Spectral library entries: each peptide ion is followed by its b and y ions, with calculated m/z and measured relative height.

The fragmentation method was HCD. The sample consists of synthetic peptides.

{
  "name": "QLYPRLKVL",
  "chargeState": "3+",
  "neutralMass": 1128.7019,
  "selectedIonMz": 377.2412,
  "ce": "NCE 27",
  "ms2": [[363.255, 100, "y6++"], [444.787, 52, "y7++"], [499.811, 32, "b8++"], [132.102, 29, "y1+"], [725.503, 20, "y6+"], [231.170, 13, "y2+"], [771.451, 6, "b6+"], [314.729, 5, "y5++"], [501.329, 4, "y8++"], [450.277, 3, "b7++"], [628.450, 2, "y5+"], [359.265, 2, "y3+"], [888.567, 2, "y7+"], [242.150, 1, "b2+"], [472.349, 1, "y4+"], [899.546, 1, "b7+"], [405.213, 1, "b3+"]]
}

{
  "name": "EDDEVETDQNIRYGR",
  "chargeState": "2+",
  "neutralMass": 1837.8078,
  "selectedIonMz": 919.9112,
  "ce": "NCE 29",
  "ms2": [[797.876, 100, "y13++"], [740.363, 75, "y12++"], [453.749, 53, "y7++"], [906.490, 27, "y7+"], [561.786, 22, "y9++"], [855.390, 18, "y14++"], [675.842, 18, "y11++"], [489.146, 10, "b4+"], [395.204, 7, "y3+"], [933.332, 7, "b8+"], [588.215, 6, "b5+"], [626.307, 6, "y10++"], [175.119, 5, "y1+"], [232.140, 4, "y2+"], [1444.619, 4, "b12+"], [245.077, 3, "b2+"], [360.104, 2, "b3+"], [1251.608, 2, "y10+"], [1122.565, 2, "y9+"], [511.262, 2, "y8++"], [1664.703, 2, "b14+"], [717.257, 2, "b6+"], [551.305, 1, "y4+"], [1021.517, 1, "y8+"]]
}

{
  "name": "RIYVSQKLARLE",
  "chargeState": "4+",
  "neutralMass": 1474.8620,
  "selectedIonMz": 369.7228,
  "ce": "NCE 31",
  "ms2": [[433.256, 100, "b3+"], [270.192, 68, "b2+"], [601.367, 67, "y5+"], [729.462, 56, "y6+"], [472.780, 52, "y8++"], [488.283, 47, "y4+"], [365.235, 14, "y6++"], [522.314, 14, "y9++"], [417.246, 9, "y3+"], [532.324, 6, "b4+"], [148.060, 6, "y1+"], [944.552, 5, "y8+"], [857.520, 5, "y7+"], [261.145, 3, "y2+"]]
}

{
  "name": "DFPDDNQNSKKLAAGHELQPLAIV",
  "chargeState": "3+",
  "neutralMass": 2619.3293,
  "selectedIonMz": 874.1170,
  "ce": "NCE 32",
  "ms2": [[231.170, 100, "y2+"], [1055.003, 88, "b19++"], [263.103, 45, "b2+"], [1195.590, 29, "b22++"], [512.344, 21, "y5+"], [990.974, 20, "b18++"], [934.432, 17, "b17++"], [118.086, 16, "y1+"], [1160.072, 9, "b21++"], [869.911, 8, "b16++"], [1179.624, 7, "y22++"], [302.207, 5, "y3+"], [1103.530, 4, "b20++"], [832.311, 4, "b7+"], [360.155, 3, "b3+"], [475.182, 2, "b4+"]]
}

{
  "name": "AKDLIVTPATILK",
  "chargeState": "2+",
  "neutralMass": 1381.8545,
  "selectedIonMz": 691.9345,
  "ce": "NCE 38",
  "ms2": [[642.419, 100, "y6+"], [315.166, 72, "b3+"], [200.139, 55, "b2+"], [842.535, 49, "y8+"], [743.466, 42, "y7+"], [428.250, 37, "b4+"], [260.197, 34, "y2+"], [955.619, 28, "y9+"], [474.329, 25, "y4+"], [147.113, 24, "y1+"], [373.281, 18, "y3+"], [1183.730, 14, "y11+"], [541.334, 10, "b5+"], [1068.703, 9, "y10+"], [741.451, 8, "b7+"], [640.403, 7, "b6+"], [1010.588, 4, "b10+"], [545.366, 4, "y5+"], [909.540, 2, "b9+"], [656.416, 2, "y12++"], [1123.672, 1, "b11+"]]
}